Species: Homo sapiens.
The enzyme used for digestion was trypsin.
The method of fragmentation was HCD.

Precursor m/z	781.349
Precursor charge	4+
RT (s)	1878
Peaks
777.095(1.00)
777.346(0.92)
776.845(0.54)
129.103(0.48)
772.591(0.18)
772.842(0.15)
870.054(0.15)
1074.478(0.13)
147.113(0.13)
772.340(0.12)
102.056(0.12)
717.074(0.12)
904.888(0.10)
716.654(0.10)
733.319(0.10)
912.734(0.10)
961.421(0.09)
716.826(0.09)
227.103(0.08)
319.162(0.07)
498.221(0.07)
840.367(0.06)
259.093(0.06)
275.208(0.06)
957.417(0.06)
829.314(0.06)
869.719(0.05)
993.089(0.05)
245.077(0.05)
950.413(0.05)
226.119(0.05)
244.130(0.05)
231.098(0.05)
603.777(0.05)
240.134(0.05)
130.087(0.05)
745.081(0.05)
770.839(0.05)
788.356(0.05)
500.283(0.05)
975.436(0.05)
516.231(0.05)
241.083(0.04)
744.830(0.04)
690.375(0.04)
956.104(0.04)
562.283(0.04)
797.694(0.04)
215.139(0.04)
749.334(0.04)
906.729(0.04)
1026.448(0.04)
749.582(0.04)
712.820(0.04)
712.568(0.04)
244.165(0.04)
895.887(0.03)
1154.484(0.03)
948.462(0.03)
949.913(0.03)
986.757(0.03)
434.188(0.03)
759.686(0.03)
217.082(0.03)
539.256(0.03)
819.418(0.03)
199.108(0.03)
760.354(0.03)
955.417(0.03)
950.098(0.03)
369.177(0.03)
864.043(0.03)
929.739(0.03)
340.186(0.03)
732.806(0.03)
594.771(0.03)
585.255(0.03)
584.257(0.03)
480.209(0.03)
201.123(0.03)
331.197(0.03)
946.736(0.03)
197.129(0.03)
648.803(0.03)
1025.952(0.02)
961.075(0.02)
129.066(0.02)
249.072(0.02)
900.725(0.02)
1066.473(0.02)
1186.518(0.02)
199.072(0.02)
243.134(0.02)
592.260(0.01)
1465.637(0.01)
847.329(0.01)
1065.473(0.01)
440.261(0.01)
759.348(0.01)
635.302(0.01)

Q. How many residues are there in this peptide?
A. Residues: 27.

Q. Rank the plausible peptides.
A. EEKESEDKPEIEDVGSDEEEEKKDGDK
Confidence: confident

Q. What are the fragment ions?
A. a1 at 102.056, y1-H2O at 129.103, y1-NH3 at 130.087, y1 at 147.113, int ES-H2O at 199.072, int PE-CO at 199.108, int EI-CO at 215.139, int ES at 217.082, int PE at 227.103, a2 at 231.098, b2-H2O at 241.083, int EI at 243.134, y2-H2O at 244.130, int ED at 245.077, b2 at 259.093, y3 at 319.162, int PEI at 340.186, b3-H2O at 369.177, y4 at 434.188, b4-H2O at 498.221, b4 at 516.231, y9++ at 539.256, y5 at 562.283, int PEIED at 584.257, b5-H2O at 585.255, b10-H2O++ at 592.260, y10-H2O++ at 594.771, y10++ at 603.777, b11-H2O++ at 648.803, y6 at 690.375, y19+++ at 716.654, y25++++ at 716.826, y25++++ isotope at 717.074, y13++ at 733.319, y20+++ at 759.348, y20+++ isotope at 759.686, b13-H2O++ at 770.839, precursor-H2O++++ at 776.845, precursor-NH3++++ at 777.095, precursor-NH3++++ isotope at 777.346, y21+++ at 797.694, y7 at 819.418, b7-H2O at 829.314, y15++ at 840.367, b7 at 847.329, y23+++ at 869.719, y23+++ isotope at 870.054, y16-H2O++ at 895.887, y16++ at 904.888, y24+++ at 912.734, y8 at 948.462, b17-H2O++ at 949.913, b17-NH3++ at 950.413, b8-H2O at 957.417, y17++ at 961.421, b8 at 975.436, y18++ at 1025.952, y18++ isotope at 1026.448, y19-H2O++ at 1065.473, y19++ at 1074.478, y13 at 1465.637